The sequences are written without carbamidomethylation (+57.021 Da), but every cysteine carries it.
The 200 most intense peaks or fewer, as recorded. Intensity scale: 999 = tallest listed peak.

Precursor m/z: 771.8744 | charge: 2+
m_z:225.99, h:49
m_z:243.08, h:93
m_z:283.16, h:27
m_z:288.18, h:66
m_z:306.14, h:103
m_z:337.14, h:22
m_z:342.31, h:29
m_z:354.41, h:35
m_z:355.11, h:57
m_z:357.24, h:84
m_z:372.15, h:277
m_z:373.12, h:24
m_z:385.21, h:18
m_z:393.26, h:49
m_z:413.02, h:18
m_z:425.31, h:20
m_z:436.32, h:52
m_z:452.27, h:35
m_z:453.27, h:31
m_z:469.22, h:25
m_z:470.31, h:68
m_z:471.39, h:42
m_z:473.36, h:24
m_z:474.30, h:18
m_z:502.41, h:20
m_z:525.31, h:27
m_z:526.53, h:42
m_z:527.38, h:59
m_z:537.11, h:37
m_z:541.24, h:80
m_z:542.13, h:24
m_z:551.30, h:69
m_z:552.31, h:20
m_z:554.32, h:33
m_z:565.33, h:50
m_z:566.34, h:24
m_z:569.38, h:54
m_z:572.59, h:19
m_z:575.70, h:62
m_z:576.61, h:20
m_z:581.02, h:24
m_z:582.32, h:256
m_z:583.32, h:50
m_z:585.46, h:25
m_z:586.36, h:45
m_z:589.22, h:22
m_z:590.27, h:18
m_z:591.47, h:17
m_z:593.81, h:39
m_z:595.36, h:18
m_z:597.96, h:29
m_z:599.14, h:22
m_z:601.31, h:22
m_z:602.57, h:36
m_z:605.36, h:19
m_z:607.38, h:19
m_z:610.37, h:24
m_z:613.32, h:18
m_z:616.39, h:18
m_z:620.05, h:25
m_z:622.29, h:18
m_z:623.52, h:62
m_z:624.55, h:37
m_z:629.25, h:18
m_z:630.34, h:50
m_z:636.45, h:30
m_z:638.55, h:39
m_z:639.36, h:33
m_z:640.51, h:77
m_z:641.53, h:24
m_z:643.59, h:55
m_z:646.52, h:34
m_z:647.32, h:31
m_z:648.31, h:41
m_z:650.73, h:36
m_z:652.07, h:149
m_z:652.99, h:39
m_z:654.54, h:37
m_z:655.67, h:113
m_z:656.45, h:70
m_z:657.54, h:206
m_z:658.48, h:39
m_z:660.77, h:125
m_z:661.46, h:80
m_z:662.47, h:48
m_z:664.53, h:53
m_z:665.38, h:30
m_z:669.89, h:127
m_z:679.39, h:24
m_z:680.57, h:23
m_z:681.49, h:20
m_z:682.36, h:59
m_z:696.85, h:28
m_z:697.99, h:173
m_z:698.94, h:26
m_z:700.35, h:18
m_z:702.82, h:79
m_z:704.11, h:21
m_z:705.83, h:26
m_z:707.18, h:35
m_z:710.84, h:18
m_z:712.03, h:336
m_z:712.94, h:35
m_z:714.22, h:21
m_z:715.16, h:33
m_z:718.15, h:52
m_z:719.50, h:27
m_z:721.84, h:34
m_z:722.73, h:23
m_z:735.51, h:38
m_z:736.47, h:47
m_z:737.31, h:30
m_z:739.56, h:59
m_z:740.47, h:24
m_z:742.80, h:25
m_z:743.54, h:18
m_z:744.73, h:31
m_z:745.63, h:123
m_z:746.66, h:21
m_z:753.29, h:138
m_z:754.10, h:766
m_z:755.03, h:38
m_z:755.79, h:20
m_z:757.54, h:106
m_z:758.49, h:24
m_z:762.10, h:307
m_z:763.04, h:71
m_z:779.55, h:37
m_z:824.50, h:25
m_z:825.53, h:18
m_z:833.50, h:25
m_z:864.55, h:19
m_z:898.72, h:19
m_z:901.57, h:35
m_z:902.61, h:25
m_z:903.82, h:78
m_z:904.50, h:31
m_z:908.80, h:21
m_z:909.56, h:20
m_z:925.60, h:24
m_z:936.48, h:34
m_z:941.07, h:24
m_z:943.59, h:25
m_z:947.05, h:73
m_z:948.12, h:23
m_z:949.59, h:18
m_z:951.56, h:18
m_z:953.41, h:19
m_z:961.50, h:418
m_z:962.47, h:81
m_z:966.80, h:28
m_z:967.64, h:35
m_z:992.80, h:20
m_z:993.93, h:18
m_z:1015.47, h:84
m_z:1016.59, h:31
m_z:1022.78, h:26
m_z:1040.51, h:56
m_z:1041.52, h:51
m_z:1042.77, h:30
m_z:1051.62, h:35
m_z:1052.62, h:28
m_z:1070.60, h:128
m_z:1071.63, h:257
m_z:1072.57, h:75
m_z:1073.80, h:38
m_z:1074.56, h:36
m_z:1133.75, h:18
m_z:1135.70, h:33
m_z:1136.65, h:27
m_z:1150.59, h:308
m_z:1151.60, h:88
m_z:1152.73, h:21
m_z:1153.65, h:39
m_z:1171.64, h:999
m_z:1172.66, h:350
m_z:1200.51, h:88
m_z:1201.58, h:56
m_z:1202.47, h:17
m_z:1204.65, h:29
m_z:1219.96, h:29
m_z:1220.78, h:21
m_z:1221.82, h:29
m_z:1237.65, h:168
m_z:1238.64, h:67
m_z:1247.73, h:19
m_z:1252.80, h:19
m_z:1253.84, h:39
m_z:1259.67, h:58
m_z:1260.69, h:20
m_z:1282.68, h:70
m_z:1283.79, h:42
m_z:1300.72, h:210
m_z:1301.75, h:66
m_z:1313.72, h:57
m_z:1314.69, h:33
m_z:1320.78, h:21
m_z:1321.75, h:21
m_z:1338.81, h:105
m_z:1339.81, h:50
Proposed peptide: NQEPLPKEDVSTW [99%]
Molecular formula: C68H103N17O24
Calculated monoisotopic mass: 1541.7362 Da
Precursor mass error: -1.3 ppm
Explained intensity: 35%
Bond coverage: 10 of 12
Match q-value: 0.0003
Protein: Uncharacterized protein YdjO (ydjO, O34759)
Species: Bacillus subtilis
Observed mass: 1541.734 Da
Marked peaks: 306.14 [y2] | 393.26 [y3] | 961.50 [y8] | 1171.64 [y10] | 1300.72 [y11] | 243.08 [b2] | 372.15 [b3] | 469.22 [b4] | 582.32 [b5] | 679.39 [b6] | 936.48 [b8] | 1051.62 [b9] | 1150.59 [b10] | 1237.65 [b11] | 1338.81 [b12] | 669.89 [b12++] | 288.18 [y2-H2O] | 1153.65 [y10-H2O] | 1282.68 [y11-H2O] | 355.11 [b3-NH3] | 452.27 [b4-NH3] | 565.33 [b5-NH3] | 554.32 [a5] | 373.12 [b3 iso1] | 566.34 [b5-NH3 iso1] | 583.32 [b5 iso1] | 962.47 [y8 iso1] | 1052.62 [b9 iso1] | 1151.60 [b10 iso1] | 1172.66 [y10 iso1] | 1238.64 [b11 iso1] | 1283.79 [y11-H2O iso1] | 1301.75 [y11 iso1] | 1339.81 [b12 iso1]

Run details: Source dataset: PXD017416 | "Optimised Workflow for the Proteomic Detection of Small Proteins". In terms of species, the sample is from Bacillus subtilis subsp. subtilis str. 168. The sample: strain: 168 trp+; material: cells (intracellular proteins); extract: Arg-C digest; method: LTQ Orbitrap Elite, CID. Note that fragmentation was by CID. Fragment tolerance: 0.5 m/z.